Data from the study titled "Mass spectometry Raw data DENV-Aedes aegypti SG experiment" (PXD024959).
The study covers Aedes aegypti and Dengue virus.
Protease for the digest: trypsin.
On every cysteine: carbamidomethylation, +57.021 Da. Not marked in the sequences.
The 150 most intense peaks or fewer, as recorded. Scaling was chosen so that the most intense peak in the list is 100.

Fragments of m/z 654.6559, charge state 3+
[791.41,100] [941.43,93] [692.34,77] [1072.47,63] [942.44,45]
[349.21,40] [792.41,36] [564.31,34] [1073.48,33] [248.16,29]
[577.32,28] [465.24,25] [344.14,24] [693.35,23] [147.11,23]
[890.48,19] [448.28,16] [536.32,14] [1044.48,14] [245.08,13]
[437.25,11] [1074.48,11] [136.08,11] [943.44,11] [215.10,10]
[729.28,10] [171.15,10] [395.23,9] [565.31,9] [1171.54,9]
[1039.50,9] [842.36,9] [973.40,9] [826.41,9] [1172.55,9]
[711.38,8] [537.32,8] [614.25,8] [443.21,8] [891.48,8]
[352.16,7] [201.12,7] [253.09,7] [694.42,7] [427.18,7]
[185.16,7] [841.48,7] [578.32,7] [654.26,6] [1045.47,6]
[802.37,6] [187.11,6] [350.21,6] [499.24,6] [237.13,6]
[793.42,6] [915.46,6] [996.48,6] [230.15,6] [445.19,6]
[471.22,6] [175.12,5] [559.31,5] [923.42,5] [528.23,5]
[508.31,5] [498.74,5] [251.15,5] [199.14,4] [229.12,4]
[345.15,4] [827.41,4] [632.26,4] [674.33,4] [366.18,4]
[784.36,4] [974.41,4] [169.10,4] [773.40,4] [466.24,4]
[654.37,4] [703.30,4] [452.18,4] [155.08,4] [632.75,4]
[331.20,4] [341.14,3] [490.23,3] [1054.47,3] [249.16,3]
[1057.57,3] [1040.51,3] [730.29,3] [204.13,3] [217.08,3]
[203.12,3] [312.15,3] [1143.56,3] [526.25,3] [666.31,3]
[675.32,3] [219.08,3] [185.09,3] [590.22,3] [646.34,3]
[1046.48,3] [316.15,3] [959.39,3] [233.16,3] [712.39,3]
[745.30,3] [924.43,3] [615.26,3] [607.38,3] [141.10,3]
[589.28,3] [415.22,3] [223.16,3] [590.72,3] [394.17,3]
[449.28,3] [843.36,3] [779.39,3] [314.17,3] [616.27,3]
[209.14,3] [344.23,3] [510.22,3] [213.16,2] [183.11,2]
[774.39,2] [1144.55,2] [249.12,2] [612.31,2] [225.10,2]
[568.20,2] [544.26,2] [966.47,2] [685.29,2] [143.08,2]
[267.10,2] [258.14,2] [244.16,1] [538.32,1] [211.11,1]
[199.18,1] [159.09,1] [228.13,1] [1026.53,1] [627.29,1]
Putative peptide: VLDHVFDDMVVDEVTTK, 99%
Calculated mass: 1960.9452 Da
Precursor mass error: +0.3 ppm
Matched intensity: 77%
Observed mass: 1960.946 Da
Identified fragments: 147.11 -> y1; 171.15 -> int. VV-CO; 183.11 -> int. VT-H2O; 185.16 -> a2; 187.11 -> int. VD-CO; 199.14 -> int. VV; 201.12 -> int. VT; 209.14 -> int. HV-CO; 213.16 -> b2; 215.10 -> int. VD; 217.08 -> int. DE-CO; 225.10 -> int. DH-CO; 229.12 -> int. LD; 230.15 -> y2-H2O; 237.13 -> int. HV; 245.08 -> int. DE; 248.16 -> y2; 249.16 -> y2 13C; 253.09 -> int. DH; 314.17 -> int. VVD; 331.20 -> y3-H2O; 344.14 -> int. VDE; 345.15 -> int. VDE 13C; 349.21 -> y3; 350.21 -> y3 13C; 352.16 -> int. DHV; 366.18 -> int. LDH; 437.25 -> a4; 443.21 -> int. VVDE; 445.19 -> int. DEVT; 448.28 -> y4; 449.28 -> y4 13C; 465.24 -> b4; 466.24 -> b4 13C; 471.22 -> b8^2; 536.32 -> a5; 537.32 -> a5 13C; 538.32 -> a5 13C2; 559.31 -> y5-H2O; 564.31 -> b5; 565.31 -> b5 13C; 577.32 -> y5; 578.32 -> y5 13C; 674.33 -> y6-H2O; 692.34 -> y6; 693.35 -> y6 13C; 711.38 -> b6; 712.39 -> b6 13C; 773.40 -> y7-H2O; 791.41 -> y7; 792.41 -> y7 13C; 826.41 -> b7; 827.41 -> b7 13C; 890.48 -> y8; 891.48 -> y8 13C; 923.42 -> b8-H2O; 924.43 -> b8-H2O 13C; 941.43 -> b8; 942.44 -> b8 13C; 943.44 -> b8 13C2; 1044.48 -> a9; 1045.47 -> a9 13C; 1046.48 -> a9 13C2; 1054.47 -> b9-H2O; 1072.47 -> b9; 1073.48 -> b9 13C; 1074.48 -> b9 13C2; 1171.54 -> b10; 1172.55 -> b10 13C